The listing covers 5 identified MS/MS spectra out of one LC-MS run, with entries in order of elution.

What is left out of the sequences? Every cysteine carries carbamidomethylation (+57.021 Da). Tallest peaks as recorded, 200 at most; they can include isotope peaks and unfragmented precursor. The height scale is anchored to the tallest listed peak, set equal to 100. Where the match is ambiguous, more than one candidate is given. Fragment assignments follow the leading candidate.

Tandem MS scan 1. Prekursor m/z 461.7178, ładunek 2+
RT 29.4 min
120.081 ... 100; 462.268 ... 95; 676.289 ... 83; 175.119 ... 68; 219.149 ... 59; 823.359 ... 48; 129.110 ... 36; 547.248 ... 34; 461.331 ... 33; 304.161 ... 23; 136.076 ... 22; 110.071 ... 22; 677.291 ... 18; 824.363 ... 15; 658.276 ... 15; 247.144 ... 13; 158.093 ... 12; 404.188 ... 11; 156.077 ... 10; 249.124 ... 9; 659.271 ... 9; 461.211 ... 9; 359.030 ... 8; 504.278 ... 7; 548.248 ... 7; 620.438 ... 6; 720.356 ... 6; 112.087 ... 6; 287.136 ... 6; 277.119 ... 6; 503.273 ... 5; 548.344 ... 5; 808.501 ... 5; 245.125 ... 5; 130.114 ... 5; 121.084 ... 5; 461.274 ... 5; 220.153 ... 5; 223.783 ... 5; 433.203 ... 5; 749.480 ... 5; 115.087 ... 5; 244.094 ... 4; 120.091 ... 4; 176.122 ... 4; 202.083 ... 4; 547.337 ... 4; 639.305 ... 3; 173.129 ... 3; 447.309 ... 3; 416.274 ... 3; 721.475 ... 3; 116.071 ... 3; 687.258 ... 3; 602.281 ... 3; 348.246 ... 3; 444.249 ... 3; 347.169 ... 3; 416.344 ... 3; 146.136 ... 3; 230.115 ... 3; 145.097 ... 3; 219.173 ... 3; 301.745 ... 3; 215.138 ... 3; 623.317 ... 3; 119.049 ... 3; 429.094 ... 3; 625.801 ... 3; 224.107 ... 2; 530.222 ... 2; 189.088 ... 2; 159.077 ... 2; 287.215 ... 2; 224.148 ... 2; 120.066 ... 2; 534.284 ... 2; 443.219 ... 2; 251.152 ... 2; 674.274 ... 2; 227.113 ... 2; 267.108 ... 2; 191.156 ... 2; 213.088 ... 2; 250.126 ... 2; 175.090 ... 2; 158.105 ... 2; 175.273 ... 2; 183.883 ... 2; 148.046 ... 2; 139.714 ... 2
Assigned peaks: y1+ at 175.119, y2+ at 304.161, y3+ at 433.203, y4+ at 547.248, y5+ at 676.289, y6+ at 823.359, b2+ at 247.144, y1-NH3+ at 158.093, y2-NH3+ at 287.136, y4-NH3+ at 530.222, y5-H2O+ at 658.276, a2+ at 219.149, internal-EN at 244.094, internal-FE-CO at 249.124, internal-FE at 277.119, R-NH3 immonium at 112.087, F immonium at 120.081, F immonium iso1 at 121.084, y1+ iso1 at 176.122, a2+ iso1 at 220.153, internal-FE-CO iso1 at 250.126, y4+ iso1 at 548.248, y5+ iso1 at 677.291, y6+ iso1 at 824.363
Rank 1: VFENEER
P(correct): 0.99
Formula: C39H59N11O15; Error: +2.0 ppm; Species: Homo sapiens; Termini: one end was not made by the enzyme

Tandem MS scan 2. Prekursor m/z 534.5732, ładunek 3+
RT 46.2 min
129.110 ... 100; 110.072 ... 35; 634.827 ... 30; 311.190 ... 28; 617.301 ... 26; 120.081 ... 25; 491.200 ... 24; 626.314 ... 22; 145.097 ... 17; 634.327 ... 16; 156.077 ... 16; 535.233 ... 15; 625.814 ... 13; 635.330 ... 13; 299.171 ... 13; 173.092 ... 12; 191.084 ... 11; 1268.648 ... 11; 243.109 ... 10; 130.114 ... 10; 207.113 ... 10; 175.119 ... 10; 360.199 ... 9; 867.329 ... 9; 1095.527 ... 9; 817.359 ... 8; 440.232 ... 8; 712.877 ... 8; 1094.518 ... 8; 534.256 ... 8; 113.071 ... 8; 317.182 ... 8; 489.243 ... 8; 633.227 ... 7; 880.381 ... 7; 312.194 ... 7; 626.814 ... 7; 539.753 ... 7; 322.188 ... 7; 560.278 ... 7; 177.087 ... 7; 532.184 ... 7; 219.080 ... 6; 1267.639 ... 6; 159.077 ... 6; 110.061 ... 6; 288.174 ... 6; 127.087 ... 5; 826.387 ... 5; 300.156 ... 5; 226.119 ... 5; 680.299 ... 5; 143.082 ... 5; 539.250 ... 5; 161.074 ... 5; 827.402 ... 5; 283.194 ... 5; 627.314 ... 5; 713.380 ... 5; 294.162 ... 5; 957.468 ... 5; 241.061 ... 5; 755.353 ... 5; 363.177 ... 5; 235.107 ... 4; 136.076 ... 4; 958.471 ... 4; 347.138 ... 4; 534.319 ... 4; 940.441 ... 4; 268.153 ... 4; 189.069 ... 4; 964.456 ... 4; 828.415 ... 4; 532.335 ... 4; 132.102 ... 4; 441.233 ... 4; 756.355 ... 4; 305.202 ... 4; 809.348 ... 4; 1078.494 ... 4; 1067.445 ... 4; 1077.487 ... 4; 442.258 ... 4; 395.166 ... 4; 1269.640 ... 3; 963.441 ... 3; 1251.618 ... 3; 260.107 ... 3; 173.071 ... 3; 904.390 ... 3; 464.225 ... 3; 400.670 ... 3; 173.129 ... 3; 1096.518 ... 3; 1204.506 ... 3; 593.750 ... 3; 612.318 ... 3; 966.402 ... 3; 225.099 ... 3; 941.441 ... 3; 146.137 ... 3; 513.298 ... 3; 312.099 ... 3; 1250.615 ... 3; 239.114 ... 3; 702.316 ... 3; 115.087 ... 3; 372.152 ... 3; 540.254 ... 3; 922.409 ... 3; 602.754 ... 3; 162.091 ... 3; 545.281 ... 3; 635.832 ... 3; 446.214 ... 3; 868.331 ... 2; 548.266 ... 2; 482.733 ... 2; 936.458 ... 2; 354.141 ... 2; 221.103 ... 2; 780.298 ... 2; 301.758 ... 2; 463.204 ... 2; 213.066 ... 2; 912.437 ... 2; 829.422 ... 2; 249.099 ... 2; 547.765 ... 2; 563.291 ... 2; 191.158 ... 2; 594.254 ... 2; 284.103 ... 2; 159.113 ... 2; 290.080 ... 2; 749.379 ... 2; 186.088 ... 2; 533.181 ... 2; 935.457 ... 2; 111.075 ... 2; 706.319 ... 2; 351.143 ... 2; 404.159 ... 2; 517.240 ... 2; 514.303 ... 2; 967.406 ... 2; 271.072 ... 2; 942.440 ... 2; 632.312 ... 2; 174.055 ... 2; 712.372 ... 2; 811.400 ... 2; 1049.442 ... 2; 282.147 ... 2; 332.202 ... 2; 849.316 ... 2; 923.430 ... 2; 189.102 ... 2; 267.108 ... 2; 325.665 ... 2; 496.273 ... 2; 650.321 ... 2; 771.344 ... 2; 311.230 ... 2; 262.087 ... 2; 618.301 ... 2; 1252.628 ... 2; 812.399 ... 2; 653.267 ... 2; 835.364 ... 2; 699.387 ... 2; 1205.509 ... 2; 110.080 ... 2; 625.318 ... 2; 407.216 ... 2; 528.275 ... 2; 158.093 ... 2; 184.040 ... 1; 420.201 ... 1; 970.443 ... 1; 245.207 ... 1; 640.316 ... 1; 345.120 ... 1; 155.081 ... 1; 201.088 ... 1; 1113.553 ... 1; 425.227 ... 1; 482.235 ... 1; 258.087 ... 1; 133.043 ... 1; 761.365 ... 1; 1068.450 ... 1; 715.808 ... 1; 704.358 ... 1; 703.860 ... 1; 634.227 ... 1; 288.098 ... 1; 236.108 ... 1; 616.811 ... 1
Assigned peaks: y1+ at 156.077, y2+ at 243.109, y3+ at 372.152, y4+ at 532.184, y5+ at 633.227, y6+ at 780.298, y7+ at 867.329, y8+ at 966.402, y9+ at 1067.445, y10+ at 1204.506, y10++ at 602.754, b2+ at 173.092, b12++ at 680.299, y2-H2O+ at 225.099, y3-H2O+ at 354.141, y7-H2O+ at 849.316, y9-H2O+ at 1049.442, y10-H2O++ at 593.750, b2-H2O+ at 155.081, a2+ at 145.097, internal-PQH at 363.177, internal-TPQH at 464.225, internal-PQHTV at 563.291, internal-PQHTVS at 650.321, H immonium at 110.072, F immonium at 120.081, C(cam) immonium at 133.043, H immonium iso1 at 111.075, y10-H2O++ iso1 at 594.254, y5+ iso1 at 634.227, y7+ iso1 at 868.331, y8+ iso1 at 967.406, y9+ iso1 at 1068.450, y10+ iso1 at 1205.509
Rank 1: ATPQHTVSFTCESH
P(correct): 0.99
Formula: C67H100N20O24S; Error: +2.3 ppm; Termini: one end was not made by the enzyme

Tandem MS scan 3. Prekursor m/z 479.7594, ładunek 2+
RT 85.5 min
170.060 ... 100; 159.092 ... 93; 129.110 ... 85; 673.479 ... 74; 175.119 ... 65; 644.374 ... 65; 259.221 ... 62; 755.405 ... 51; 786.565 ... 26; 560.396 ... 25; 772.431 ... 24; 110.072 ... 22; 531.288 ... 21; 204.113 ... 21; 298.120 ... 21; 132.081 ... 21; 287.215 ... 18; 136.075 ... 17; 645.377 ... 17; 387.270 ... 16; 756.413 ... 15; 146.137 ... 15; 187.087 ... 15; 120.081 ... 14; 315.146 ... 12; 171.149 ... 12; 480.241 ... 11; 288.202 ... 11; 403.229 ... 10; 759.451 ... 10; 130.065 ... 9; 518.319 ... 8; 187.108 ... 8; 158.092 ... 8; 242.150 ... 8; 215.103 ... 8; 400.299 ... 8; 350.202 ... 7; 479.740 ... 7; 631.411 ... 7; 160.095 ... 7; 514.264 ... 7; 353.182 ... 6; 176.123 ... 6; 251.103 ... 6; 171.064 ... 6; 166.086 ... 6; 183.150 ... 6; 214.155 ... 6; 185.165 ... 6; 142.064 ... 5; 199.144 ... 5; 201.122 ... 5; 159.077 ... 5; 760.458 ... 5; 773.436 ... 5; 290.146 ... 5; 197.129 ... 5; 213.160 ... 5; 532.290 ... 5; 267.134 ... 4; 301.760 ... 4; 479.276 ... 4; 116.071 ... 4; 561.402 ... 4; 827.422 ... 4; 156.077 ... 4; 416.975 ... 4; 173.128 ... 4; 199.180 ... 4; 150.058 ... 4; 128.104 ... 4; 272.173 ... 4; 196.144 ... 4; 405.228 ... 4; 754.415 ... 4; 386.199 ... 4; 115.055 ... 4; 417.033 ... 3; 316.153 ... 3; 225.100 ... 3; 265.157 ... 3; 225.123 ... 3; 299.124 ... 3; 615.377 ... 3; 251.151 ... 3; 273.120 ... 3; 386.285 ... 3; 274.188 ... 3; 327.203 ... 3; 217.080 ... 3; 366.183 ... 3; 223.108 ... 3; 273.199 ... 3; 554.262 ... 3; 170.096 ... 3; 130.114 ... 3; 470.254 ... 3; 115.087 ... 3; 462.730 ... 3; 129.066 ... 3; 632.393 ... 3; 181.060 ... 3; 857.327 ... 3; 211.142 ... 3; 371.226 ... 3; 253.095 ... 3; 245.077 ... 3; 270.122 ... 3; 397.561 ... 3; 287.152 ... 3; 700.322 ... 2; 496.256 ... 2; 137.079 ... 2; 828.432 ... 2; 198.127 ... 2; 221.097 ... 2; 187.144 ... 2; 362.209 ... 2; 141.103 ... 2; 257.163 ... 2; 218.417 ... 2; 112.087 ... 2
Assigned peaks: y1+ at 175.119, y2+ at 290.146, y3+ at 403.229, y4+ at 531.288, y5+ at 644.374, y6+ at 772.431, b2+ at 315.146, y1-NH3+ at 158.092, y2-NH3+ at 273.120, y4-NH3+ at 514.264, y6-H2O+ at 754.415, y6-NH3+ at 755.405, b2-NH3+ at 298.120, a2+ at 287.152, R-NH3 immonium at 112.087, W immonium at 159.092, W immonium iso1 at 160.095, y1+ iso1 at 176.123, b2-NH3+ iso1 at 299.124, y4+ iso1 at 532.290, y5+ iso1 at 645.377, y6-NH3+ iso1 at 756.413, y6+ iso1 at 773.436
Rank 1: WQIQLDR
P(correct): 0.99
Formula: C43H67N13O12; Error: +1.1 ppm; Species: Homo sapiens; Termini: one end was not made by the enzyme

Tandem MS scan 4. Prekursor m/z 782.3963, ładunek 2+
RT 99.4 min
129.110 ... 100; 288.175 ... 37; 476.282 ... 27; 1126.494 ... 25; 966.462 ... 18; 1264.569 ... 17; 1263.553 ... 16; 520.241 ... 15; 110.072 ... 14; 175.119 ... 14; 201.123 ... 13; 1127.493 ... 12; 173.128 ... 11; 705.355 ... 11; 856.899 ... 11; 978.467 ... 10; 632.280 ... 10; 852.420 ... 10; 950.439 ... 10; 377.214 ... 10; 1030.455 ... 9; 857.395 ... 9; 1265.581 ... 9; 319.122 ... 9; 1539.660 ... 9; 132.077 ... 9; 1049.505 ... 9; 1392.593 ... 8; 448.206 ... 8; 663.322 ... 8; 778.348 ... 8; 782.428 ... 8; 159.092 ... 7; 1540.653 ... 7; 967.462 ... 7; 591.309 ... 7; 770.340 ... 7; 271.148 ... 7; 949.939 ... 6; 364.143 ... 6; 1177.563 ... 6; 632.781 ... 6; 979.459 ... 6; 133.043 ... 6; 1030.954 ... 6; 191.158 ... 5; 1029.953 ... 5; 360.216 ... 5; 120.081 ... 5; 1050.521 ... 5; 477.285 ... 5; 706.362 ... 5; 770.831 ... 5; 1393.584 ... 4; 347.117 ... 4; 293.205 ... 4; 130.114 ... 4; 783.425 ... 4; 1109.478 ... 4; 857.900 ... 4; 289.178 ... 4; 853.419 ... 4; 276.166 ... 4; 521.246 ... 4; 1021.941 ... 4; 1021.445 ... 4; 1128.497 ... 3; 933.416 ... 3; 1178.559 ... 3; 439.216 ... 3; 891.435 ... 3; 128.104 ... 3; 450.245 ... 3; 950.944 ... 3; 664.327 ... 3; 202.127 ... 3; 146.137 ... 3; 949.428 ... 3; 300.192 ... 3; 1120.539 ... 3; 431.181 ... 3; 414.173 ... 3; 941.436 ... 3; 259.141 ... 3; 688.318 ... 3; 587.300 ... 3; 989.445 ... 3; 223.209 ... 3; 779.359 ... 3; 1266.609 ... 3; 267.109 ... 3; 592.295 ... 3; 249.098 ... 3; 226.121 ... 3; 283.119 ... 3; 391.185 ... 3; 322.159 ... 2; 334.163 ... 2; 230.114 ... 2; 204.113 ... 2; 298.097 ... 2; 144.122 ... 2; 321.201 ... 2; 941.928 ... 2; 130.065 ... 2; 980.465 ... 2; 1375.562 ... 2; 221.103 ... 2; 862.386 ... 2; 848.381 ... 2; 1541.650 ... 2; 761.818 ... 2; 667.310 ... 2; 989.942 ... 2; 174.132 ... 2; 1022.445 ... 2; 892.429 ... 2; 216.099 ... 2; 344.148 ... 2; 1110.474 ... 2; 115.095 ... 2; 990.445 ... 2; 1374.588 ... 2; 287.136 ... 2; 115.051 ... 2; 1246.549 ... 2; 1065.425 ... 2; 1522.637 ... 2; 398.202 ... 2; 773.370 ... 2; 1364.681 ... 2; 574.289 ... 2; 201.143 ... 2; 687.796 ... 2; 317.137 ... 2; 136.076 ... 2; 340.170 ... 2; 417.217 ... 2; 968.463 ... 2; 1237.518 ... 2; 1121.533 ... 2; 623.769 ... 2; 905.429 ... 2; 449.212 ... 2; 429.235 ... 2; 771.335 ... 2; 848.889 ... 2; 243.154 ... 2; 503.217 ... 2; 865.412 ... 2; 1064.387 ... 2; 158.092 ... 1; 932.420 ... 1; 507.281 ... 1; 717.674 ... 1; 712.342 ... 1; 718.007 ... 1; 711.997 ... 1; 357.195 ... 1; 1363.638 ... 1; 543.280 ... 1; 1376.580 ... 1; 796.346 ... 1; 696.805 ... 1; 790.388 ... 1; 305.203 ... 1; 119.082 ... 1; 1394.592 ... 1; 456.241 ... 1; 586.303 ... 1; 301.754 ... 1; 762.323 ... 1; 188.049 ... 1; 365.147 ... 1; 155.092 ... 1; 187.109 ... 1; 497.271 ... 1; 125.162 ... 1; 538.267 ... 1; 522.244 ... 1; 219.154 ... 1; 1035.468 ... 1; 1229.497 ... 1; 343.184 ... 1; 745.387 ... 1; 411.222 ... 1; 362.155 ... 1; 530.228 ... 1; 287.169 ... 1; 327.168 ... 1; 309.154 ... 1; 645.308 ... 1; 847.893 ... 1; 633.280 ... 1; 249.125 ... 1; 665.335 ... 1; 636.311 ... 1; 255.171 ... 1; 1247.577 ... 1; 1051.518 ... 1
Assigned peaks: y1+ at 175.119, y6+ at 663.322, y7+ at 778.348, y8+ at 891.435, y9+ at 978.467, y10+ at 1049.505, y11+ at 1120.539, y12+ at 1177.563, b2+ at 201.123, b3+ at 300.192, y1-NH3+ at 158.092, y6-H2O+ at 645.308, y13-NH3+ at 1247.577, b6-H2O+ at 497.271, a2+ at 173.128, C(cam) immonium at 133.043, a2+ iso1 at 174.132, b2+ iso1 at 202.127, y6+ iso1 at 664.327, y6+ iso2 at 665.335, y11+ iso1 at 1121.533, y12+ iso1 at 1178.559
Rank 1: SLVSGAASLDASCLGR
P(correct): 0.90
Formula: C63H110N20O24S; Error: +3.7 ppm; Species: Homo sapiens; Termini: one end was not made by the enzyme

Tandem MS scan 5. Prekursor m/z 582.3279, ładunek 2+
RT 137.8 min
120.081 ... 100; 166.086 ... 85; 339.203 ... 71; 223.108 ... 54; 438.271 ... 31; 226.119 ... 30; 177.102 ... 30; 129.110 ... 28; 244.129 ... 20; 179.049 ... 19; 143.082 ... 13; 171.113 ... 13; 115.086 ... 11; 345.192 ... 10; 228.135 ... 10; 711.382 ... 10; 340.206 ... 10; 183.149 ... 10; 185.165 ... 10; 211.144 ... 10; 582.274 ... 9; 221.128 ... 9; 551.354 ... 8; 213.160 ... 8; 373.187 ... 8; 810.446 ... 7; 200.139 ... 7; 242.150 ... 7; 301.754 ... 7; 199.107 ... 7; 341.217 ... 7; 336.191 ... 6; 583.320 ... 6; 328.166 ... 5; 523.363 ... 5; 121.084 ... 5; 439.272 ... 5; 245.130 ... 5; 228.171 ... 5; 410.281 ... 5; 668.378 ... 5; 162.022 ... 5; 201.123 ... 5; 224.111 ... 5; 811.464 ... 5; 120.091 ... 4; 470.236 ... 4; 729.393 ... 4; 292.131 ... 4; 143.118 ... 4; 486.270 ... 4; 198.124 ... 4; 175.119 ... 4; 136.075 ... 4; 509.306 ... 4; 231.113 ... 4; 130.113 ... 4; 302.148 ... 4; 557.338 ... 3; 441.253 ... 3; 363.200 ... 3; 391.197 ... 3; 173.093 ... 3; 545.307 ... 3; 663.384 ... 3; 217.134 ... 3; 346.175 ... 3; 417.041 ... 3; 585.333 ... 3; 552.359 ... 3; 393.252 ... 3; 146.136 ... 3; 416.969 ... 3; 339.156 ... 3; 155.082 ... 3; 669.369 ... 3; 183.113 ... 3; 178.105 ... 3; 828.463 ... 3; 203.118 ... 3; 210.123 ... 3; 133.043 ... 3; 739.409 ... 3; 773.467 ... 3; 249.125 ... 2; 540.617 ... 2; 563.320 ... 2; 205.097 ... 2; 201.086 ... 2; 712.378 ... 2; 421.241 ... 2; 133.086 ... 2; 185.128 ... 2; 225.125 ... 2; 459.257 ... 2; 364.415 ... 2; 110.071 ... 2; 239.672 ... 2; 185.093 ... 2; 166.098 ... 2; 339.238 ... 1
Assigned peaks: y1+ at 166.086, y2+ at 223.108, y3+ at 336.191, y5+ at 563.320, b2+ at 143.082, b3+ at 244.129, b4+ at 391.197, b7+ at 729.393, b8+ at 828.463, y2-H2O+ at 205.097, b3-H2O+ at 226.119, b4-H2O+ at 373.187, b5-H2O+ at 470.236, b7-H2O+ at 711.382, b8-H2O+ at 810.446, a2+ at 115.086, a4+ at 363.200, internal-LG-CO at 143.118, internal-AT-H2O at 155.082, internal-LG at 171.113, internal-AT at 173.093, internal-PL-CO at 183.149, internal-VL-CO at 185.165, internal-QV-CO at 200.139, internal-PL at 211.144, internal-VL at 213.160, internal-FP-CO at 217.134, internal-TF-CO at 221.128, internal-QV at 228.135, internal-TF-H2O at 231.113, internal-LQ at 242.150, internal-FP at 245.130, internal-TF at 249.125, internal-TFP-H2O at 328.166, internal-PLQ at 339.203, internal-LQV at 341.217, internal-TFP at 346.175, internal-PLQV at 438.271, internal-TFPL at 459.257, internal-FPLQ at 486.270, internal-PLQVL at 551.354, F immonium at 120.081, F immonium iso1 at 121.084, y2+ iso1 at 224.111, internal-PLQ iso1 at 340.206, internal-PLQV iso1 at 439.272, internal-PLQVL iso1 at 552.359
Rank 1: AATFPLQVLGF
P(correct): 0.99
Formula: C57H86N12O14; Error: +2.2 ppm; Species: Homo sapiens; Termini: one end was not made by the enzyme

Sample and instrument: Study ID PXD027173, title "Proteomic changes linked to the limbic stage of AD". Sample origin: Homo sapiens. Sample details: material: brain tissue, entorhinal cortex; clinical group: Alzheimer's disease (Braak stage III-IV); extract: NAS-d3 chemical acetylation, unenriched peptides (global proteome and acetylome). The enzyme used for digestion was trypsin. Fragmentation by HCD; spectra measured on Q Exactive HF.